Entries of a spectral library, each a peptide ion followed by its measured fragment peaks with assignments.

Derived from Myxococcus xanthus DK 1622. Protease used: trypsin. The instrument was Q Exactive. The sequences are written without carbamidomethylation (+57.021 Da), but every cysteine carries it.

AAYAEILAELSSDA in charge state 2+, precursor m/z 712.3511
[101.07, 21]
[102.06, 15] immonium E
[104.05, 9]
[110.07, 16]
[115.09, 16] a2
[120.08, 46]
[129.07, 8]
[129.10, 56]
[136.08, 100] immonium Y
[143.08, 12] b2
[143.12, 8]
[145.06, 6]
[147.08, 7]
[147.11, 6]
[157.06, 21]
[157.13, 8]
[159.09, 23]
[169.10, 6]
[169.13, 18]
[170.04, 8]
[171.11, 16]
[173.09, 7]
[173.13, 17]
[175.07, 26]
[175.12, 36]
[183.15, 16]
[185.13, 20]
[185.16, 17]
[187.07, 24] y2-H2O
[187.11, 5]
[187.14, 8]
[197.13, 18]
[199.18, 5]
[201.09, 48]
[201.12, 32]
[203.07, 60]
[205.08, 79] y2
[207.11, 8]
[211.14, 9]
[213.16, 7]
[215.14, 24]
[227.17, 6]
[229.12, 6]
[235.11, 16]
[243.13, 21]
[256.14, 7]
[261.12, 6]
[270.14, 8]
[272.09, 24] int(SSD-H2O)
[272.13, 6]
[274.10, 7] y3-H2O
[290.10, 19] int(SSD)
[292.11, 33] y3
[306.15, 34] b3
[312.15, 9]
[314.17, 56] int(AEI)
[319.17, 7]
[343.16, 7]
[361.13, 14] y4-H2O
[364.15, 6] int(YAE)
[377.18, 23] b4
[379.15, 22] y4
[385.21, 7]
[399.17, 7]
[401.20, 8] int(AELS)
[403.18, 16] int(LSSD)
[427.26, 22] int(AEIL)
[435.19, 16] int(AYAE)
[445.24, 7]
[456.25, 7]
[477.23, 14] int(YAEI)
[490.27, 6]
[492.23, 16] y5
[500.35, 6]
[506.22, 43] b5
[524.31, 6]
[548.27, 8]
[569.33, 8]
[574.28, 8]
[577.26, 5]
[591.31, 6] a6
[615.38, 7]
[619.31, 35] b6
[621.27, 6] y6
[661.35, 6]
[663.36, 20]
[677.31, 6]
[692.30, 5] y7
[728.47, 5]
[732.39, 15] b7
[743.48, 6]
[799.50, 13]
[803.43, 14] b8
[927.56, 8]
[932.48, 14] b9
[956.59, 7]
[1028.56, 5]
[1042.57, 27]
[1111.61, 5]
[1228.67, 27]
Probability correct: 99%

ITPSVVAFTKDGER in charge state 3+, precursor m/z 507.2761
[110.07, 39]
[120.08, 48] immonium F
[129.07, 11]
[129.10, 52]
[130.09, 12]
[136.08, 100]
[141.10, 8]
[142.12, 31]
[143.12, 7]
[147.11, 21]
[152.11, 8]
[155.08, 8]
[155.12, 7]
[157.10, 20]
[157.13, 8]
[159.11, 10]
[167.08, 20]
[169.10, 6]
[169.13, 8]
[171.11, 11]
[171.15, 5]
[173.09, 6]
[173.13, 8]
[175.12, 33] y1
[183.11, 27]
[183.15, 6]
[185.09, 26]
[187.11, 14]
[187.14, 67] a2
[199.18, 19]
[200.14, 42]
[201.09, 8]
[201.12, 51]
[209.10, 12]
[212.10, 8]
[215.14, 34] b2
[218.15, 26]
[221.13, 6]
[228.13, 30]
[229.12, 36]
[262.15, 39]
[266.15, 26] int(PSV-H2O)
[272.12, 13]
[276.13, 6]
[284.16, 30] int(PSV)
[285.10, 6]
[286.18, 6] int(SVV)
[329.18, 14]
[336.12, 10]
[337.19, 7]
[341.22, 11]
[347.19, 10]
[353.18, 6] y6++
[355.23, 8]
[361.18, 41] y3
[368.16, 7]
[377.18, 12]
[383.23, 8] int(PSVV)
[385.21, 6] int(TPSV)
[398.74, 10]
[402.24, 10]
[418.23, 17]
[426.71, 6] y7++
[433.22, 7]
[435.90, 25] y12+++
[454.27, 7] int(PSVVA)
[460.28, 6]
[462.23, 11]
[471.22, 6]
[476.21, 48] y4
[482.72, 7]
[492.26, 17]
[504.29, 11]
[511.77, 19] y9++
[524.25, 7]
[532.17, 6]
[561.30, 14] y10++
[565.30, 10]
[572.33, 6]
[575.31, 6]
[604.30, 14] y5
[604.82, 30] y11++
[622.32, 33]
[625.29, 9]
[629.32, 14]
[630.39, 12]
[653.34, 20] y12++
[660.38, 7]
[672.36, 30]
[705.35, 18] y6
[768.38, 6]
[785.38, 44]
[786.37, 11]
[796.48, 9]
[798.39, 6]
[852.42, 24] y7
[900.41, 36]
[923.46, 35] y8
[992.53, 7]
[1022.53, 19] y9
Probability correct: 99%

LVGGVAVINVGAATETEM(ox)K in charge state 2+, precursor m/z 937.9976
[129.10, 19] y1-H2O
[136.08, 8]
[147.11, 6] y1
[157.13, 9]
[159.09, 7]
[169.10, 8]
[171.11, 13]
[175.12, 20]
[185.13, 18]
[185.16, 47] a2
[186.09, 7]
[186.12, 9]
[187.07, 17]
[212.10, 7]
[213.16, 29] b2
[214.12, 45] int(VGG)
[215.14, 7]
[217.08, 6]
[228.13, 20] int(GVA)
[230.11, 6]
[232.14, 7]
[239.18, 6]
[239.21, 6]
[258.11, 97]
[267.21, 6]
[270.18, 7] b3
[284.12, 18]
[284.20, 18] int(AVI)
[285.16, 55] int(GGVA)
[285.19, 19]
[294.15, 22] y2
[299.21, 17] a4
[300.16, 7]
[312.15, 7]
[313.19, 22] int(VGGV)
[325.19, 7]
[326.17, 7]
[327.17, 8]
[327.20, 66] b4
[339.20, 19]
[343.20, 27]
[353.22, 15]
[356.23, 18]
[357.18, 8]
[370.25, 7]
[371.19, 40]
[372.15, 7]
[381.25, 15]
[384.22, 72] int(INVG)
[397.21, 9]
[398.24, 39] int(AVIN)
[398.28, 19] a5
[426.27, 22] b5
[452.29, 30]
[460.24, 6] y4-CH4SO
[469.32, 30] a6
[483.29, 22]
[497.31, 91] b6
[524.24, 30] y4
[565.37, 7]
[568.38, 19] a7
[584.31, 7]
[596.38, 31] b7
[610.39, 19]
[638.31, 6]
[653.28, 8] y5
[655.34, 10]
[656.34, 13]
[690.33, 8] y6-CH4SO
[750.35, 36]
[754.33, 17] y6
[825.37, 31] y7
[884.49, 6]
[889.43, 46] y9-CH4SO
[896.41, 19] y8
[953.42, 93] y9
[962.43, 75]
[963.43, 100]
[988.50, 15] y10-CH4SO
[1033.47, 74]
[1034.47, 87] y10-H2O
[1052.50, 28] y10
[1102.54, 39] y11-CH4SO
[1166.54, 58] y11
[1215.62, 44] y12-CH4SO
[1219.55, 42]
[1220.56, 77]
[1279.62, 62] y12
[1290.59, 14]
[1291.60, 37]
[1314.69, 24] y13-CH4SO
[1378.69, 28] y13
[1385.74, 26]
[1386.72, 17]
[1388.60, 15]
[1404.64, 24]
[1405.63, 96]
[1449.73, 43] y14
[1450.71, 26]
[1504.71, 25]
Probability correct: 99%

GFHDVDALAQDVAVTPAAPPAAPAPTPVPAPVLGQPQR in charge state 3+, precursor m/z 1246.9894
[258.11, 4]
[266.15, 15] int(APP)
[270.14, 5] int(TPA)
[272.16, 2] int(AVT)
[283.18, 2]
[309.19, 10]
[315.13, 2] int(AQD)
[337.19, 48] int(PAAP)
[341.18, 5] int(TPAA)
[353.18, 2]
[365.22, 2] int(PVPA)
[367.20, 5] int(PAPT)
[395.23, 6] int(PTPV)
[400.23, 10] y3
[408.22, 6] int(PAAPA)
[426.25, 6]
[436.22, 6]
[447.76, 2] y8++
[454.23, 6]
[457.18, 4] b4
[477.28, 5]
[505.28, 26] int(PAAPPA)
[515.28, 2]
[531.81, 7] y10++
[548.32, 2]
[553.30, 6]
[556.25, 4] b5
[563.32, 5] int(PAPTPV)
[576.31, 16]
[585.26, 2] b11++
[585.77, 2]
[629.86, 6] y12++
[634.80, 4] b12++
[670.32, 4] b13++
[671.28, 5] b6
[677.36, 7]
[698.39, 4] y6
[703.38, 4]
[728.91, 12] y14++
[742.32, 8] b7
[744.40, 4]
[770.38, 2] b15++
[810.47, 4]
[812.96, 17] y16++
[845.45, 2]
[847.46, 2]
[848.48, 7] y17++
[855.40, 19] b8
[894.52, 11] y8
[899.51, 2]
[926.44, 14] b9
[933.03, 3]
[980.84, 2]
[981.05, 100] y20++
[1016.57, 2] y21++
[1054.49, 11] b10
[1062.61, 47] y10
[1100.62, 7] y23++
[1169.52, 8] b11
[1240.60, 2] a12
[1258.73, 27] y12
[1268.59, 22] b12
[1270.61, 4]
[1295.14, 2]
[1339.63, 18] b13
[1414.68, 4]
[1421.69, 2]
[1438.70, 41] b14
[1456.83, 43] y14
[1495.74, 3]
[1521.75, 15] b15-H2O
[1527.87, 4] y15
[1528.85, 5]
[1539.75, 30] b15
[1561.75, 2]
[1624.92, 79] y16
[1675.78, 8]
[1676.78, 16]
[1678.76, 2]
[1695.95, 7] y17
[1707.83, 4] b17
[1708.81, 7]
[1750.87, 2] a18
[1760.86, 2] b18-H2O
[1761.84, 5] b18-NH3
[1774.84, 4]
[1775.83, 7]
[1776.86, 2]
[1778.87, 35] b18
[1864.04, 9] y19
[1865.03, 11] y19 iso1
[1921.91, 5]
[1922.92, 12]
[1923.95, 8]
[1961.10, 28] y20
[1963.08, 13]
[2032.13, 2] y21
[2115.03, 5]
[2117.06, 2]
[2200.20, 4]
Probability correct: 99%

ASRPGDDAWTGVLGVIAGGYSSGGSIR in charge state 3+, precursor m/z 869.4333
[185.13, 3] int(IA)
[185.16, 11] int(VL-CO)
[187.14, 4]
[197.13, 5]
[201.09, 2]
[201.12, 4] int(SI)
[211.14, 2]
[213.09, 3]
[213.16, 3] int(VL)
[215.14, 2]
[226.12, 4]
[227.10, 3]
[228.13, 2]
[232.14, 3]
[233.13, 3]
[242.15, 3] int(IAG)
[243.13, 3]
[246.16, 2]
[258.14, 3] int(TGV)
[261.12, 3]
[261.16, 2]
[263.14, 9]
[270.18, 9] int(GVL)
[272.18, 3]
[288.20, 3] y2
[289.19, 2]
[315.17, 3] b3
[327.20, 3] int(GVLG)
[334.18, 4]
[340.19, 3]
[341.22, 4] int(GVIA)
[352.19, 5]
[375.24, 3] y3
[478.72, 2] b9++
[489.28, 4] y5
[548.75, 5] b11-H2O++
[549.26, 2]
[557.75, 11] b11++
[576.31, 5] y6
[585.28, 3]
[593.29, 9]
[607.29, 19] b12++
[618.32, 3]
[635.79, 4]
[663.34, 16] y7
[663.83, 9] b13++
[678.33, 5]
[683.34, 5] b14-H2O++
[683.83, 3] b14-NH3++
[684.36, 3]
[685.32, 3]
[691.34, 3]
[692.34, 40] b14++
[699.31, 4] b7
[719.37, 3]
[727.86, 3]
[728.37, 4]
[741.87, 17] b15++
[759.06, 4]
[770.35, 4] b8
[786.40, 3]
[807.36, 5]
[826.41, 12] y8
[827.39, 3]
[834.44, 3]
[851.43, 3]
[863.43, 4] precursor-H2O+++
[874.39, 13]
[880.97, 16]
[883.43, 32] y9
[887.43, 4]
[904.47, 3]
[920.43, 11]
[922.45, 4] y10-H2O
[928.42, 3]
[940.45, 100] y10
[956.43, 4] b9
[1009.49, 4]
[1011.49, 65] y11
[1019.51, 4]
[1020.50, 3]
[1031.80, 4]
[1032.14, 11]
[1034.51, 5]
[1069.84, 3]
[1088.51, 3]
[1107.86, 4]
[1113.58, 4]
[1114.49, 10] b11
[1124.57, 37] y12
[1185.57, 4] a12
[1213.57, 15] b12
[1223.61, 4]
[1280.66, 21] y14
[1326.64, 5] b13
[1383.66, 15] b14
[1393.76, 8] y15
[1454.73, 4]
[1482.73, 12] b15
Probability correct: 99%